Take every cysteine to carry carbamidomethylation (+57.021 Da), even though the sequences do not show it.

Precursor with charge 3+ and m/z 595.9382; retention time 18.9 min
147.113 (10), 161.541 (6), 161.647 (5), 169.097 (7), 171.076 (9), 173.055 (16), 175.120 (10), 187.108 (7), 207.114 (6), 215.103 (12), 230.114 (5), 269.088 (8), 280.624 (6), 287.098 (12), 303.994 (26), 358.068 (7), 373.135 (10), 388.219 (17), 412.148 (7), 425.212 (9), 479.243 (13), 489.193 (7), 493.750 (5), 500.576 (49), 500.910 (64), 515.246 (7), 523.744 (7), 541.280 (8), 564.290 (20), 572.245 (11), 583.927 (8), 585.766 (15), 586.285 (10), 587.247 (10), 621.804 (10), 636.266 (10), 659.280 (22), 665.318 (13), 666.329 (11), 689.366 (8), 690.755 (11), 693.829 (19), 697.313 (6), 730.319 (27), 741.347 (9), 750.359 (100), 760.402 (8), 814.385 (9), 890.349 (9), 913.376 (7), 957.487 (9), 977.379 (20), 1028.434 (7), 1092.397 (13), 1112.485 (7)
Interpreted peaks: y(1) (147.113), y(4) (388.219), y(10) (957.487), y(10) 2+ (479.243), y(12) 2+ (564.290), y(13) 2+ (621.804), y(14) 2+ (665.318), y(15) 2+ (693.829), y(16) 2+ (750.359), y(16) 3+ (500.576), b(2) (173.055), b(3) (287.098), y(16)-H2O 2+ (741.347), b(3)-H2O (269.088), int P[Oxidation]GSD (373.135), y(16) 3+ 13C (500.910)
Match: DGNP[Oxidation]GSDGLP[Oxidation]GRDGAP[Oxidation]GAK
Match confidence: 0.75
Competing matches: none found

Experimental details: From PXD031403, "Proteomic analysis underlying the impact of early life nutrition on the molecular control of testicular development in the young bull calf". Source organism: Bos taurus. Testis tissue homogenized, digested with PreOmics iST kit; label-free DDA on Q Exactive HF-X with M-Class UPLC, C18 column, 85 min gradient. Sample details: material: testes parenchyma. The digesting enzyme was trypsin. The peptide ions were fragmented by HCD.